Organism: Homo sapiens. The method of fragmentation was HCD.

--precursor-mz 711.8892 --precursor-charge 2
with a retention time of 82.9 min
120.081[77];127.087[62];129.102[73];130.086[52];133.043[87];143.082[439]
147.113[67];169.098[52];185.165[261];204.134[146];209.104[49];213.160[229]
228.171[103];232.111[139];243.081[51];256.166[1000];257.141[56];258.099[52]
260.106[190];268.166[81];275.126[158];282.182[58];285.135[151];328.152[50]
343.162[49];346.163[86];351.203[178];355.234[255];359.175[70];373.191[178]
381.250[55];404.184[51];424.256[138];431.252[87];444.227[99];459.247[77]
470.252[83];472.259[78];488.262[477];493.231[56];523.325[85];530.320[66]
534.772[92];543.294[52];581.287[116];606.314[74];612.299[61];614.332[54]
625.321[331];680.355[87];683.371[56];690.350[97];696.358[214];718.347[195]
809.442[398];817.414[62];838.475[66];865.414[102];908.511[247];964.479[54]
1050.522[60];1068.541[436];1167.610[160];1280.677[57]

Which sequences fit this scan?
(+43.01)-VLVC(+57.02)VLAHHFGK, confident

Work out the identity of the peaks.
147.113 [y1] | 204.134 [y2] | 351.203 [y3] | 488.262 [y4] | 625.321 [y5] | 696.358 [y6] | 809.442 [y7] | 908.511 [y8] | 1068.541 [y9] | 534.772 [y9²⁺] | 1167.610 [y10] | 143.082 [b1] | 256.166 [b2] | 355.234 [b3] | 614.332 [b5] | 129.102 [y1-H2O] | 130.086 [y1-NH3] | 470.252 [y4-H2O] | 228.171 [a2] | 185.165 [internal LV-CO] | 209.104 [internal AH] | 213.160 [internal LV] | 232.111 [internal VC(+57.02)-CO] | 257.141 [internal HF-CO] | 260.106 [internal VC(+57.02)] | 275.126 [internal HH] | 285.135 [internal HF] | 346.163 [internal AHH] | 359.175 [internal VC(+57.02)V] | 373.191 [internal LVC(+57.02)] | 444.227 [internal C(+57.02)VLA] | 459.247 [internal LAHH] | 472.259 [internal LVC(+57.02)V] | 493.231 [internal AHHF] | 120.081 [imm(F)] | 133.043 [imm(C(cam))]